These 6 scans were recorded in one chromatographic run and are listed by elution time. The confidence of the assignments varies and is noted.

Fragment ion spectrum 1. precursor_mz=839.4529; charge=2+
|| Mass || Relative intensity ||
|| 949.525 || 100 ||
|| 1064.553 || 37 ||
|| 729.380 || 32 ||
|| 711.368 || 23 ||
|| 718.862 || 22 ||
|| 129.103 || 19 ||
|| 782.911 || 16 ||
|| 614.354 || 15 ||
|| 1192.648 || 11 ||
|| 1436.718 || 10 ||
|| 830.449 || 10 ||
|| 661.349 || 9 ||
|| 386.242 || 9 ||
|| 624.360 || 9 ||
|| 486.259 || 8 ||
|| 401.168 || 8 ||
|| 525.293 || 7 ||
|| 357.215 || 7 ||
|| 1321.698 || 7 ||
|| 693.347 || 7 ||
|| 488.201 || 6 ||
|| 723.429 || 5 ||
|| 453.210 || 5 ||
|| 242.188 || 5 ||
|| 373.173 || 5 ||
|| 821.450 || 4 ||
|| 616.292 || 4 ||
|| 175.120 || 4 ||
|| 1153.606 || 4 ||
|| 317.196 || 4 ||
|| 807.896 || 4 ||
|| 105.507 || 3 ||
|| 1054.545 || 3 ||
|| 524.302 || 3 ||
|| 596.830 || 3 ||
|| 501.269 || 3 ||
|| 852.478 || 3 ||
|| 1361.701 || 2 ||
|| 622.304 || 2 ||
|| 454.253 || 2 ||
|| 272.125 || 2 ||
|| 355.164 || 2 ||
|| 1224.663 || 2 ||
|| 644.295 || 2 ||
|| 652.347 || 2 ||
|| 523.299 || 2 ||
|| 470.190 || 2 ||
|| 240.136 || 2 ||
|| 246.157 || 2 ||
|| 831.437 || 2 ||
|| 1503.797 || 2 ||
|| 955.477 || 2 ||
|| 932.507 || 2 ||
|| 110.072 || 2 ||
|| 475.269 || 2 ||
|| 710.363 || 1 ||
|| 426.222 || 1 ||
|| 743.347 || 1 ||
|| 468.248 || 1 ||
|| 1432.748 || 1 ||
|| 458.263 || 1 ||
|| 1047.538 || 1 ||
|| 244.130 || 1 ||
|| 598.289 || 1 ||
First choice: IKDEKDPEVVAHAAR, almost certain
Modified residues: none
Peak assignments:
110.072	H immonium
175.120	y1
242.188	b2
244.130	internal KD
246.157	y2
317.196	y3
355.164	internal KDE-H2O
357.215	b3
373.173	internal KDE
454.253	y4
458.263	a4
468.248	b4-H2O
475.269	y9(2+)
486.259	b4
488.201	internal DEKD
501.269	internal KDEK
525.293	y5
596.830	y11(2+)
614.354	b5
624.360	y6
652.347	y12-H2O(2+)
661.349	y12(2+)
711.368	b6-H2O
718.862	y13(2+)
723.429	y7
729.380	b6
782.911	y14(2+)
830.449	parent-H2O(2+)
852.478	y8
932.507	y9-NH3
949.525	y9
955.477	b8
1054.545	b9
1064.553	y10
1153.606	b10
1192.648	y11
1224.663	b11
1321.698	y12
1361.701	b12
1432.748	b13
1436.718	y13
1503.797	b14

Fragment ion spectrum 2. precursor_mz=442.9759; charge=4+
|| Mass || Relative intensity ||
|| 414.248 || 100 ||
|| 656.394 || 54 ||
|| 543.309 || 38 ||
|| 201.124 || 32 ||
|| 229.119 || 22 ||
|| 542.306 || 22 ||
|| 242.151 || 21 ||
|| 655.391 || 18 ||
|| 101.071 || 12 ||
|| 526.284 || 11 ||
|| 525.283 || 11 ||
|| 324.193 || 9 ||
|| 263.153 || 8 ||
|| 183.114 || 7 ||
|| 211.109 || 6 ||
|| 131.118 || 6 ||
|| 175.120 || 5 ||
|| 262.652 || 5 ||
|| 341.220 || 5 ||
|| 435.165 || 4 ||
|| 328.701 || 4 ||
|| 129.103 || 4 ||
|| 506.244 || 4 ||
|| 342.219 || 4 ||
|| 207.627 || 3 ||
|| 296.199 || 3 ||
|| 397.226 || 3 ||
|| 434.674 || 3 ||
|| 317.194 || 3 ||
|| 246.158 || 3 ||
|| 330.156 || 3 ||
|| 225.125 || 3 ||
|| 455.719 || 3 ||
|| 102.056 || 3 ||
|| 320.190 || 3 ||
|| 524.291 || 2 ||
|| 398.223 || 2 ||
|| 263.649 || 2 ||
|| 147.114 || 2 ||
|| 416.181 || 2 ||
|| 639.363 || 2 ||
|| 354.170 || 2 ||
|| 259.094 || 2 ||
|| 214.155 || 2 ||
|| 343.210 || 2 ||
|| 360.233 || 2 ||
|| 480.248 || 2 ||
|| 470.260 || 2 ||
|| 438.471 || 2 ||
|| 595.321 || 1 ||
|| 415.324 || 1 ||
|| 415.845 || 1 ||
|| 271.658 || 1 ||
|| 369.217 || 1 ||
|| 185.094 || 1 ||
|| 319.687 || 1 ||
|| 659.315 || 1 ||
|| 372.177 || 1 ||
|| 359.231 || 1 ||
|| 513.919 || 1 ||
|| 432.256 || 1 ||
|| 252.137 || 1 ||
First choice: QTTGEKITGEEYEKR, almost certain
Modified residues: none
Peak assignments:
101.071	a1
102.056	E immonium
175.120	y1
207.627	y3-H2O(2+)
354.170	y5-NH3(2+)
414.248	y3-H2O
432.256	y3
438.471	parent-H2O(4+)
455.719	y7(2+)
480.248	y12(3+)
506.244	y8(2+)
595.321	y4
Another precursor seems to contribute: EVIQPAAR [z=2] - b2 229.119, y2 246.158, y3 317.194, b4 470.260, y5 542.306, y6 655.391

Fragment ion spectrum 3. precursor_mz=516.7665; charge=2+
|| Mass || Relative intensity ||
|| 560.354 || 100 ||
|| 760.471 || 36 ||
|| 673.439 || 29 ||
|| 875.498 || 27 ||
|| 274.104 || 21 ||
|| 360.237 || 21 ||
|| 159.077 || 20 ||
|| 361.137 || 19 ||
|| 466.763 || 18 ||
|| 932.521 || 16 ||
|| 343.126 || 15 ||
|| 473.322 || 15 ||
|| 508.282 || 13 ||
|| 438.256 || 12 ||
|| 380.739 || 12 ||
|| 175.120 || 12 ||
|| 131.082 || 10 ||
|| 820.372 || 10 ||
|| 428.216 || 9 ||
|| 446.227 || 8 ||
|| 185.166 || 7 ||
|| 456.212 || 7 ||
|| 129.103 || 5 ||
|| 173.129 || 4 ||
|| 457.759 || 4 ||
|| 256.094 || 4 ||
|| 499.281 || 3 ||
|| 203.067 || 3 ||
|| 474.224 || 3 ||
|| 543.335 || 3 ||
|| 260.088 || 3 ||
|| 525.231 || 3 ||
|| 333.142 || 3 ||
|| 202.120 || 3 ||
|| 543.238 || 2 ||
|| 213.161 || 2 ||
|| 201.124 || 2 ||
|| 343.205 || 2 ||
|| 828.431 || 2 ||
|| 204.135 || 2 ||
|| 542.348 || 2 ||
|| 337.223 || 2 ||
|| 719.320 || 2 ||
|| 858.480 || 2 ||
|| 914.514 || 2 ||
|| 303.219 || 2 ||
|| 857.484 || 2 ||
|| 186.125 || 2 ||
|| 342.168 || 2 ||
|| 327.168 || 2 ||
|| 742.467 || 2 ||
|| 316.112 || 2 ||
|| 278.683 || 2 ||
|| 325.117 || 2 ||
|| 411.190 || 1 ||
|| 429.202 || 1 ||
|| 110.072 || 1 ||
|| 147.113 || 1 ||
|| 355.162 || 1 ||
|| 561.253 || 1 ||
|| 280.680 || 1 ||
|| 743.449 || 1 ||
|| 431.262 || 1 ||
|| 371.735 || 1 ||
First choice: VLTDDAEAAK, about even; alternatively VITDDAEAAK, about even
I/L variants: identical fragment masses.
Peak assignments for the first candidate:
129.103	y1-H2O
147.113	y1
185.166	a2
201.124	y2-NH3
213.161	b2
719.320	y7
820.372	y8
Another precursor seems to contribute: TGDSISIGKR [z=2] - b2 159.077, y1 175.120, b3 274.104, y3 360.237, b4 361.137, y4 473.322, y5 560.354, b6 561.253, y6 673.439, y7 760.471, y8 875.498, y9 932.521

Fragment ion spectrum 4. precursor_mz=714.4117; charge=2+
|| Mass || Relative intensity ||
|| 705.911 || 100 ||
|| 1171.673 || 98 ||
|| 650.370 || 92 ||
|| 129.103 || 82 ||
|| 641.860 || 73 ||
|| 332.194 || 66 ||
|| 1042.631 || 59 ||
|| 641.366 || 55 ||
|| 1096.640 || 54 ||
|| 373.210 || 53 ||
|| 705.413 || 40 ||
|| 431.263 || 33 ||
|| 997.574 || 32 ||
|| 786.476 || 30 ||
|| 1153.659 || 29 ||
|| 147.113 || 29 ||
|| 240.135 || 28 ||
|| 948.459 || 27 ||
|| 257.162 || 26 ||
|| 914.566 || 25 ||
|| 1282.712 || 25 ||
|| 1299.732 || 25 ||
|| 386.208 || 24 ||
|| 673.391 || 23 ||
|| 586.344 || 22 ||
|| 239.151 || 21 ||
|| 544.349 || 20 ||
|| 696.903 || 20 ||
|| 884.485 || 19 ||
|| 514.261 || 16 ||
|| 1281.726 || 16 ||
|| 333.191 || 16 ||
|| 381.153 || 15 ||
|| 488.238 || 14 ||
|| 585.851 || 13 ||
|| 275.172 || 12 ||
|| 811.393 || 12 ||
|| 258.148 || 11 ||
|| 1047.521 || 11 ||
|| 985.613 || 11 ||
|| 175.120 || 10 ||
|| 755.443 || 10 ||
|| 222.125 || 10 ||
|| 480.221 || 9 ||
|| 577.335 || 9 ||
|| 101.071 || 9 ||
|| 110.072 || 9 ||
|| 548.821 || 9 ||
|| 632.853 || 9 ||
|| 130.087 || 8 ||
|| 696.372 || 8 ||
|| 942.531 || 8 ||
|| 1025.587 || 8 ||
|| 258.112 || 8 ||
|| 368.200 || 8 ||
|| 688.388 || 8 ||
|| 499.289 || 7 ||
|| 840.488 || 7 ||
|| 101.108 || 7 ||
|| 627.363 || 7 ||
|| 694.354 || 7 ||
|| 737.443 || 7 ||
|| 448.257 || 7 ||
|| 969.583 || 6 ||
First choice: KQEGAKLEIVGQK, highly likely
Modified residues: none
Peak assignments:
101.071	Q immonium
101.108	a1
129.103	y1-H2O
130.087	y1-NH3
147.113	y1
239.151	b2-H2O
240.135	b2-NH3
257.162	b2
258.112	internal QE
258.148	y2-NH3
275.172	y2
332.194	y3
386.208	b3
431.263	y4
499.289	b9(2+)
514.261	b5
544.349	y5
548.821	b10(2+)
577.335	b11(2+)
586.344	y11(2+)
632.853	b12-NH3(2+)
641.366	b12(2+)
641.860	y12-NH3(2+)
650.370	y12(2+)
673.391	y6
705.413	parent-H2O(2+)
705.911	parent-NH3(2+)
755.443	b7
786.476	y7
884.485	b8
914.566	y8
969.583	a9
985.613	y9
997.574	b9
1042.631	y10
1096.640	b10
1153.659	b11
1171.673	y11
1281.726	b12
1282.712	y12-NH3
1299.732	y12
Another precursor seems to contribute: DAGHVHFTDTTAR [z=2] - y1 175.120, b4 381.153, b5 480.221, y7 811.393, y8 948.459, y9 1047.521

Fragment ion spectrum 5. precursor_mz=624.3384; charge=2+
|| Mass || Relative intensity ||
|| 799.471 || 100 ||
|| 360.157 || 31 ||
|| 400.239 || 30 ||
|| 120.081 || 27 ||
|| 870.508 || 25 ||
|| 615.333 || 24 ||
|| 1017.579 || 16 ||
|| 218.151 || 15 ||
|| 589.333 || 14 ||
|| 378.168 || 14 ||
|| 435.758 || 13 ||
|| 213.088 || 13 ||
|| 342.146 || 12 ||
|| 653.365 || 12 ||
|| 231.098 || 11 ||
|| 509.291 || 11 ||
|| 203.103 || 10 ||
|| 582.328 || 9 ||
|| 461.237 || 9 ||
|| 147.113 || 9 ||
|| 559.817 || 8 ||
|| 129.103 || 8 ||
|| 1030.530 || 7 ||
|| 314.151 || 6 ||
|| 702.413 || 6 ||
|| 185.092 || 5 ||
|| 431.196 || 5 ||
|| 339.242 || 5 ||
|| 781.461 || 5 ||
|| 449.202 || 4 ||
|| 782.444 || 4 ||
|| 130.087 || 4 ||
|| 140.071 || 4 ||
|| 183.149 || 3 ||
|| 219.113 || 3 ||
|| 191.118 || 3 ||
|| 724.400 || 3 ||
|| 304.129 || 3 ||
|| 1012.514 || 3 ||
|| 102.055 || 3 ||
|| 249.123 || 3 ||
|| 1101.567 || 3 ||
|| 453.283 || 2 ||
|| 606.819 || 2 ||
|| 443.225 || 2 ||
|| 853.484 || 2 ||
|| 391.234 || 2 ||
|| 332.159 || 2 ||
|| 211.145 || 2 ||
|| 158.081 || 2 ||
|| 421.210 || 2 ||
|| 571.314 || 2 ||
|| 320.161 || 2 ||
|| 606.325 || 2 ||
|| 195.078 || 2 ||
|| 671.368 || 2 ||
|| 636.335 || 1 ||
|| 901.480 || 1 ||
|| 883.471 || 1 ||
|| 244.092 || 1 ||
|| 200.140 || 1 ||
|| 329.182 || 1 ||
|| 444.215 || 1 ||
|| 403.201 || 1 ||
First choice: ETFAPIKNEAK, almost certain
Modified residues: none
Peak assignments:
102.055	a1
120.081	F immonium
129.103	y1-H2O
130.087	y1-NH3
147.113	y1
183.149	internal PI-CO
191.118	internal FA-CO
200.140	y2-H2O
203.103	a2
211.145	internal PI
213.088	b2-H2O
218.151	y2
219.113	internal FA
231.098	b2
244.092	internal NE
249.123	internal TF
320.161	internal TFA
329.182	y3-H2O
339.242	internal PIK
360.157	b3-H2O
378.168	b3
391.234	y7-H2O(2+)
400.239	y7(2+)
421.210	a4
431.196	b4-H2O
435.758	y8(2+)
443.225	y4-H2O
444.215	y4-NH3
449.202	b4
453.283	internal PIKN
461.237	y4
509.291	y9(2+)
559.817	y10(2+)
582.328	internal PIKNE
589.333	y5
615.333	parent-H2O(2+)
653.365	internal PIKNEA
702.413	y6
781.461	y7-H2O
782.444	y7-NH3
799.471	y7
853.484	y8-NH3
870.508	y8
883.471	b8-H2O
901.480	b8
1012.514	b9-H2O
1017.579	y9
1030.530	b9
1101.567	b10

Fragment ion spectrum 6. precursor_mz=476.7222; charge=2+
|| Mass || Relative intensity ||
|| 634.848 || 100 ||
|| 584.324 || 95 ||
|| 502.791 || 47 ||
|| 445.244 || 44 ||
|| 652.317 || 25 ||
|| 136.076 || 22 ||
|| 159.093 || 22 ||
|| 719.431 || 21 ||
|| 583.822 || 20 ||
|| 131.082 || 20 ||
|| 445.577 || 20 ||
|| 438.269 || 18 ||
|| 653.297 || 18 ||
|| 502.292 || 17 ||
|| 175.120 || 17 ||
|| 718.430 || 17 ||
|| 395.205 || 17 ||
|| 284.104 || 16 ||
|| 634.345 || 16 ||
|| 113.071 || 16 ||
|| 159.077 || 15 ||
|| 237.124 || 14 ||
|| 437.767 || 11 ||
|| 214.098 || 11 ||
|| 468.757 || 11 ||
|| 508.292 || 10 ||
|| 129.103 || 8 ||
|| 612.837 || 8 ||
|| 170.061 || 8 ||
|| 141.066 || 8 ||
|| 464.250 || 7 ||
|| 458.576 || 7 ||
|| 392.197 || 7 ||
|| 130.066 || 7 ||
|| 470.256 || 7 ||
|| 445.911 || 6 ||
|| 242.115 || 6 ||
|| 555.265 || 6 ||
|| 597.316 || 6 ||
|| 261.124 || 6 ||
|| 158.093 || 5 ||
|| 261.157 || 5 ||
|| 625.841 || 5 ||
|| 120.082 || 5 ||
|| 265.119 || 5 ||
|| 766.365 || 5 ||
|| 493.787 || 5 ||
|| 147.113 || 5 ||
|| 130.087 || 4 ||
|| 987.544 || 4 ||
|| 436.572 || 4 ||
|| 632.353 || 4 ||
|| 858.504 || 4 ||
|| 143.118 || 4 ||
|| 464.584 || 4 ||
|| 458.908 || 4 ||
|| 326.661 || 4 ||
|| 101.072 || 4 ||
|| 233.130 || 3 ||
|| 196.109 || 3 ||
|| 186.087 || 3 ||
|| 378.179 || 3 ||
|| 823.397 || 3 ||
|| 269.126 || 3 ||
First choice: WNPYMNK, highly likely
Modified residues: none
Peak assignments:
129.103	y1-H2O
130.087	y1-NH3
136.076	Y immonium
147.113	y1
159.093	W immonium
261.157	y2
284.104	b2-NH3
326.661	y5(2+)
392.197	y3
555.265	y4
652.317	y5
766.365	y6

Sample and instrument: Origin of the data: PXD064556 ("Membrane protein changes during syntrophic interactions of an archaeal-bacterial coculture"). Species in the dataset: Nitratidesulfovibrio vulgaris str. Hildenborough and Methanococcus maripaludis S2. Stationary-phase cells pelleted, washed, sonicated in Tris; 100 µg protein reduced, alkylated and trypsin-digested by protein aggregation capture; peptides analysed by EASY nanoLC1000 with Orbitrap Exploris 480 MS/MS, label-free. The sample: material: whole cells; medium: CCMA medium, anaerobic, 37 °C; time: stationary phase. For digestion, trypsin was used. Precursors were fragmented using HCD; instrument: Orbitrap Exploris 480.